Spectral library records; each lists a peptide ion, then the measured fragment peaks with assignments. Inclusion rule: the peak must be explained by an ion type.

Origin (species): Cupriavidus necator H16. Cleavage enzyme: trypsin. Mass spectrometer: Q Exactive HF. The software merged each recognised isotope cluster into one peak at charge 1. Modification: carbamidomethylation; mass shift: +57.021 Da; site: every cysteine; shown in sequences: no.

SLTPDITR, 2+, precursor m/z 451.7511
158.093 = 3.2 <y1-NH3>
173.129 = 100.0 <a2>
175.119 = 15.2 <y1>
185.091 = 1.8 <int. PD-CO>
201.124 = 40.7 <b2>
213.087 = 8.8 <int. PD>
215.140 = 3.3 <int. LT>
259.143 = 2.4 <y2-NH3>
276.168 = 5.3 <y2>
302.171 = 3.5 <b3>
389.251 = 22.7 <y3>
487.251 = 3.8 <y4-NH3>
504.277 = 16.4 <y4>
584.305 = 2.0 <y5-NH3>
601.331 = 39.0 <y5>
702.382 = 14.6 <y6>
Match probability: 99%

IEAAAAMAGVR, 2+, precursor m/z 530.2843
101.072 = 18.9 <int. AG-CO>
102.056 = 29.4 <immonium E>
115.087 = 12.7 <int. AA-CO>
129.066 = 7.3 <int. AG>
143.082 = 11.6 <int. AA>
158.093 = 16.0 <y1-NH3>
173.092 = 10.9 <int. EA-CO>
175.119 = 56.6 <y1>
201.088 = 10.2 <int. EA>
214.119 = 17.6 <int. AAA>
215.139 = 96.5 <a2>
243.134 = 100.0 <b2>
257.163 = 7.5 <y2-NH3>
272.124 = 8.7 <int. EAA>
314.172 = 32.2 <b3>
385.220 = 13.3 <y4-NH3>
402.250 = 10.0 <y4>
533.288 = 14.6 <y5>
604.324 = 19.5 <y6>
675.362 = 32.8 <y7>
746.396 = 26.1 <y8>
817.434 = 85.7 <y9>
946.470 = 24.6 <y10>
Match probability: 99%

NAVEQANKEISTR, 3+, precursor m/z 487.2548
101.072 = 18.3 <immonium Q>
102.056 = 23.2 <immonium E>
158.093 = 100.0 <a2>
175.120 = 24.5 <y1>
186.087 = 33.9 <b2>
285.157 = 11.8 <b3>
346.170 = 9.2 <y3-NH3>
363.198 = 36.6 <y3>
476.284 = 39.5 <y4>
605.325 = 20.7 <y5>
733.417 = 8.5 <y6>
847.474 = 14.6 <y7>
918.500 = 12.6 <y8>
Match probability: 99%